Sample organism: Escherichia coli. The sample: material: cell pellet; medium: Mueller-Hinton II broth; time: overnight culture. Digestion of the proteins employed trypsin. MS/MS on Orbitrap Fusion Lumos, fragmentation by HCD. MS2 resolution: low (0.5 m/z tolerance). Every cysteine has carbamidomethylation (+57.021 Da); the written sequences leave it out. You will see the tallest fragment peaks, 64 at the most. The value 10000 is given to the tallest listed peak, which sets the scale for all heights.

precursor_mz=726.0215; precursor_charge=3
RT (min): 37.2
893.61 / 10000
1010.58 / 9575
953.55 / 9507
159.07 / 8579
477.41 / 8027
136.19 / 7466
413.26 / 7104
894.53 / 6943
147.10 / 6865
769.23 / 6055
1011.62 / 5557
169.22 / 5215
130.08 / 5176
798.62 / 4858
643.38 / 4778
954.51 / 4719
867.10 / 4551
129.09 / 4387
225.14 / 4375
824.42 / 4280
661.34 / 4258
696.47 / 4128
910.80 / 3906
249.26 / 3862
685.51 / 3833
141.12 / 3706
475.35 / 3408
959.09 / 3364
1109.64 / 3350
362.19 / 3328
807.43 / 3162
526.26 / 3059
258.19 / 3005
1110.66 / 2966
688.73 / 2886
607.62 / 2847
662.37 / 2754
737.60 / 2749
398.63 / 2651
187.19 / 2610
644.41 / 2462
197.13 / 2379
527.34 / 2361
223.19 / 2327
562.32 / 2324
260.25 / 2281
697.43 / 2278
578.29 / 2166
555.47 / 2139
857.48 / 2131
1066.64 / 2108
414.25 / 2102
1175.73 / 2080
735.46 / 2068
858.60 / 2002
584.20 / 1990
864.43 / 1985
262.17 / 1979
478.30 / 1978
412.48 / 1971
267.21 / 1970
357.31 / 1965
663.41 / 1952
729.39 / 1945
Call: LGWSHGDQEIFTREEMIK (0.90)
Error: +0.4 ppm
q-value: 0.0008
Species: Escherichia coli
Residues whose order the peaks leave open: L1-W3, G6-D7, Q8-E9, F11-E15
Marked peaks: y1-H2O (129.09), y1 (147.10), imm. W (159.07), y2 (260.25), b3 (357.31), y11(3+) (475.35), b10(2+) (562.32), y14(3+) (578.29), y9(2+) (584.20), y15(3+) (607.62), b7-H2O (735.46), y13(2+) (798.62), b8-NH3 (864.43), y14(2+) (867.10), b15(2+) (893.61), y15(2+) (910.80), b16(2+) (959.09), b9 (1010.58), b9 isotope (1011.62)